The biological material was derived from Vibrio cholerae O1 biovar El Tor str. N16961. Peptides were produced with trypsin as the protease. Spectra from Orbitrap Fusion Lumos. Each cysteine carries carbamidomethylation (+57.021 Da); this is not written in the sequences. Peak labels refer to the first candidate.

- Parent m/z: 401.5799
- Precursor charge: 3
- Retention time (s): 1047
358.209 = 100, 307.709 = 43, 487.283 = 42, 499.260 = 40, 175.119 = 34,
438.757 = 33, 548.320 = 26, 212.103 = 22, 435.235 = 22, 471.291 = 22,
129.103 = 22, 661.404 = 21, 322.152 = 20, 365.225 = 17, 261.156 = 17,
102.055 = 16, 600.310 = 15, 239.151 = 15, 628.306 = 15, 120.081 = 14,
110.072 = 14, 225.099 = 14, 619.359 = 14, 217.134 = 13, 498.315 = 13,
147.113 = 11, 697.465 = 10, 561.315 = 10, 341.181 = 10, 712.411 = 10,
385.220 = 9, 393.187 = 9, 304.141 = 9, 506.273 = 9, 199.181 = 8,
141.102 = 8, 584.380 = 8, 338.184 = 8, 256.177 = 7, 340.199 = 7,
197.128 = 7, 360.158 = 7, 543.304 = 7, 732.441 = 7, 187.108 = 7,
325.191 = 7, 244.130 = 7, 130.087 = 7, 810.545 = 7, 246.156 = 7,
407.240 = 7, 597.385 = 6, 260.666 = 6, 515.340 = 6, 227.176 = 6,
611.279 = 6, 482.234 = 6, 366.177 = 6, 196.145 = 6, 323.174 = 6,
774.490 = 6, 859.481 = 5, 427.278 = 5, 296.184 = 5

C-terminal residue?
Lysine (K).

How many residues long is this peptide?
A total of 11 residues.

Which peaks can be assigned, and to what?
110.072 is Imm-H; 129.103 is y1-H2O; 130.087 is y1-NH3; 141.102 is a2; 147.113 is y1; 244.130 is y2-NH3; 261.156 is y2; 304.141 is int(PSH-H2O); 322.152 is int(PSH); 338.184 is int(SHI); 340.199 is y3-H2O; 341.181 is y3-NH3; 358.209 is y3; 393.187 is b4; 435.235 is int(PSHI); 471.291 is y4; 506.273 is b5; 548.320 is int(PSHIL); 584.380 is y5; 619.359 is b6; 661.404 is int(PSHILI); 697.465 is y6; 732.441 is b7; 810.545 is y7

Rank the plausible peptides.
APSHILIIPNK
Est. probability: 0.99
Probably co-isolated: VRENEPFDVALRR, 4+, precursor 400.97. Ions: 175.119 is y1; 256.177 is b2; 385.220 is b3; 499.260 is b4; 515.340 is y4; 628.306 is b5